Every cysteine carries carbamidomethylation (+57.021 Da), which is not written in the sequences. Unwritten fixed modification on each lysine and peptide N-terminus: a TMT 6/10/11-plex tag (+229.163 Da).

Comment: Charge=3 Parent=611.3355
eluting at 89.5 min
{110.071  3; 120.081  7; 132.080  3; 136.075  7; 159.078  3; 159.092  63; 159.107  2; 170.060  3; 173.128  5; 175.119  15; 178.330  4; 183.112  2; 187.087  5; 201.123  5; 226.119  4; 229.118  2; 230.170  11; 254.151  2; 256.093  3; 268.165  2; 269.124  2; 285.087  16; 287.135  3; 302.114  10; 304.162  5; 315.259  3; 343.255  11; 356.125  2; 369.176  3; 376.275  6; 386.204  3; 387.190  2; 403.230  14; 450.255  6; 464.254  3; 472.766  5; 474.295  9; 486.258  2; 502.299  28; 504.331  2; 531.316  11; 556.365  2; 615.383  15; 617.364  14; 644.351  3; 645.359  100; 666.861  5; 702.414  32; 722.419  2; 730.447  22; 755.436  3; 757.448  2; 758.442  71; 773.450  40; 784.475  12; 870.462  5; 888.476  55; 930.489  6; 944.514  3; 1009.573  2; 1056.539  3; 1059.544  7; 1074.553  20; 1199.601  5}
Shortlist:
1) IMGNIWDASLVVER 99%
PTMs: only the fixed ones
Monoisotopic mass: 1830.9865 Da
Matched intensity: 83%
Protein match: Nuclear pore complex protein Nup155 (NUP155, O75694)
Organism: Homo sapiens
Observed mass: 1830.985 Da
Fragment assignments:
{110.071  3 <none>; 120.081  7 <none>; 132.080  3 <none>; 136.075  7 <none>; 159.078  3 <int. AS>; 159.092  63 <imm. W>; 159.107  2 <none>; 170.060  3 <none>; 173.128  5 <int. SL-CO>; 175.119  15 <y1>; 178.330  4 <none>; 183.112  2 <int. SL-H2O>; 187.087  5 <none>; 201.123  5 <int. SL>; 226.119  4 <none>; 229.118  2 <int. VE>; 230.170  11 <cleaved tag>; 254.151  2 <none>; 256.093  3 <none>; 268.165  2 <none>; 269.124  2 <none>; 285.087  16 <none>; 287.135  3 <y2-NH3>; 302.114  10 <int. WD>; 304.162  5 <y2>; 315.259  3 <a1>; 343.255  11 <b1>; 356.125  2 <none>; 369.176  3 <none>; 376.275  6 <none>; 386.204  3 <y3-NH3>; 387.190  2 <int. DASL>; 403.230  14 <y3>; 450.255  6 <none>; 464.254  3 <none>; 472.766  5 <none>; 474.295  9 <b2>; 486.258  2 <none>; 502.299  28 <y4>; 504.331  2 <none>; 531.316  11 <b3>; 556.365  2 <none>; 615.383  15 <y5>; 617.364  14 <a4>; 644.351  3 <none>; 645.359  100 <b4>; 666.861  5 <none>; 702.414  32 <y6>; 722.419  2 <none>; 730.447  22 <a5>; 755.436  3 <y7-H2O>; 757.448  2 <none>; 758.442  71 <b5>; 773.450  40 <y7>; 784.475  12 <none>; 870.462  5 <y8-H2O>; 888.476  55 <y8>; 930.489  6 <none>; 944.514  3 <b6>; 1009.573  2 <none>; 1056.539  3 <y9-H2O>; 1059.544  7 <b7>; 1074.553  20 <y9>; 1199.601  5 <b9-H2O>}

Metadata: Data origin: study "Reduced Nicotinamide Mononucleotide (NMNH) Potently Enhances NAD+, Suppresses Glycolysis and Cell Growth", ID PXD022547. The sample derives from Homo sapiens. Digestion of the proteins employed trypsin. Fragmentation: HCD; instrument: Orbitrap Fusion Lumos.